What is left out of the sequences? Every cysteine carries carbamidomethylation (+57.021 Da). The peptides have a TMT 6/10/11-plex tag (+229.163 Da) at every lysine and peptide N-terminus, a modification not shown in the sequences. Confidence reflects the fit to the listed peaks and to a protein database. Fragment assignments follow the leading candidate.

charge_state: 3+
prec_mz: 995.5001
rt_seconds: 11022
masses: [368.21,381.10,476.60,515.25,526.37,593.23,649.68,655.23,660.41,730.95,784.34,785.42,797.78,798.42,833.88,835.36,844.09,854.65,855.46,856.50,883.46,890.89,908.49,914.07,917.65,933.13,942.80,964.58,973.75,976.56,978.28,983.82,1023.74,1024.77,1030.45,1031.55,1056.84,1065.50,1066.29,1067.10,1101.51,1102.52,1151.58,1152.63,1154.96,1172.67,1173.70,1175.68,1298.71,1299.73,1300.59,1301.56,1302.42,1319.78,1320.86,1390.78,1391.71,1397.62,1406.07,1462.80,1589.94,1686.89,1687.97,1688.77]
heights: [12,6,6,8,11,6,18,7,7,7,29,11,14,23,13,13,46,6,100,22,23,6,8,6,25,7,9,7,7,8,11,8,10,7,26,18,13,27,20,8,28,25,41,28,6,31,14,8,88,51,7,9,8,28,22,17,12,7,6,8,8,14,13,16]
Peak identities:
526.37 → y4
655.23 → y5
784.34 → y6
883.46 → y7
1030.45 → y8
1101.51 → y9
1172.67 → y10
1319.78 → y11
660.41 → y11²⁺
1390.78 → y12
1589.94 → y14
1686.89 → y15
844.09 → y15²⁺
917.65 → y16²⁺
1065.50 → y19²⁺
593.23 → b3
855.46 → b5
1151.58 → b8
1298.71 → b9
833.88 → b13²⁺
942.80 → b15²⁺
978.28 → b16²⁺
908.49 → y16-H2O²⁺
785.42 → y6 M+1
856.50 → b5 M+1
1031.55 → y8 M+1
1102.52 → y9 M+1
1152.63 → b8 M+1
1173.70 → y10 M+1
1299.73 → b9 M+1
1391.71 → y12 M+1
1687.97 → y15 M+1
Call: DFTFDPAQFPQAAFAAFVEELHTR
Probability: 99%
Modified residues: only the fixed ones | Calculated monoisotopic mass: 2983.4707 Da | Matched intensity: 72% | Backbone bonds with an ion: 14 of 23 | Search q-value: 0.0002 | Taxon: Paratrimastix pyriformis | Measured neutral mass: 2983.478 Da

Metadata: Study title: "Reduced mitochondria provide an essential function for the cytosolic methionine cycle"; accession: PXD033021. Biological source: Paratrimastix pyriformis. Sample details: material: cells; tmt channels: differential centrifugation subcellular fractions (LOPIT). The digestion used trypsin. Mass spectrometer Orbitrap Fusion, fragmentation CID. The fragment scans are low resolution (about ±0.5 m/z).